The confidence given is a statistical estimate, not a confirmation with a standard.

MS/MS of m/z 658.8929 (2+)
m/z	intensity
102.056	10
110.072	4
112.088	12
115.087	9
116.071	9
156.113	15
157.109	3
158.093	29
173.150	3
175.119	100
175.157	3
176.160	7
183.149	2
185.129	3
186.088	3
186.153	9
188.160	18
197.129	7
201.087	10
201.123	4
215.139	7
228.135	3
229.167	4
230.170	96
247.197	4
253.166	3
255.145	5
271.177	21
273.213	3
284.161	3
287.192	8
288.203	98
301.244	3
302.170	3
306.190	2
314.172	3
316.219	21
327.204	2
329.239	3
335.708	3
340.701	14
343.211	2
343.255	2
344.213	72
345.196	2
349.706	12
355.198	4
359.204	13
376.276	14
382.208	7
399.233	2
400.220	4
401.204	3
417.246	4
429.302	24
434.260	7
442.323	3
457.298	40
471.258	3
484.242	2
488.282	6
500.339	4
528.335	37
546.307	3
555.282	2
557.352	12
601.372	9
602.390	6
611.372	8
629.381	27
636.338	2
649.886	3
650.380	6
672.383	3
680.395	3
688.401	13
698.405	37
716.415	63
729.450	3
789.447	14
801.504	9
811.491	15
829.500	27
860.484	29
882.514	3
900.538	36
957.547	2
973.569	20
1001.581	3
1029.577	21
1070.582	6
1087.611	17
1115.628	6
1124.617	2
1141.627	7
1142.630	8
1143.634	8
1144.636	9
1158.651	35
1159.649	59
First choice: [+229.1629]-NLATSLAELR
Chance of being right: 99%
Chemical formula: C54[13C]4H102N15[15N]O18
Monoisotopic mass: 1315.7663 Da
Backbone bonds with an ion: 9 of 9
Protein match: Talin-2 (Tln2, Q71LX4)
Residues: 1029-1038
Organism: Mus musculus
Precursor neutral mass: 1315.771 Da
Ions assigned: 102.056 [imm(E)]; 112.088 [imm(R-NH3)]; 157.109 [y1-H2O]; 158.093 [y1-NH3]; 175.119 [y1]; 185.129 [int LA]; 201.087 [int AE]; 201.123 [int SL]; 230.170 [intact tag]; 271.177 [y2-NH3]; 284.161 [int TSL-H2O]; 288.203 [y2]; 302.170 [int TSL]; 314.172 [int LAE]; 316.219 [a1]; 344.213 [b1]; 399.233 [y3-H2O]; 400.220 [y3-NH3]; 401.204 [int SLAE]; 417.246 [y3]; 429.302 [a2]; 457.298 [b2]; 471.258 [y4-NH3]; 488.282 [y4]; 500.339 [a3]; 528.335 [b3]; 601.372 [y5]; 611.372 [b4-H2O]; 629.381 [b4]; 649.886 [precursor-H2O^2]; 650.380 [precursor-NH3^2]; 688.401 [y6]; 698.405 [b5-H2O]; 716.415 [b5]; 789.447 [y7]; 801.504 [a6]; 811.491 [b6-H2O]; 829.500 [b6]; 860.484 [y8]; 900.538 [b7]; 973.569 [y9]; 1001.581 [a8]; 1029.577 [b8]

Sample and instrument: The sample was taken from Mus musculus. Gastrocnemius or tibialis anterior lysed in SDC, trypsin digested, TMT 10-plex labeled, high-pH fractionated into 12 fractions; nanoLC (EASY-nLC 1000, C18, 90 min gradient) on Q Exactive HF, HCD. Sample details: material: skeletal muscle. Enzymatic digestion was performed using trypsin. Mass spectrometer used: Q Exactive HF.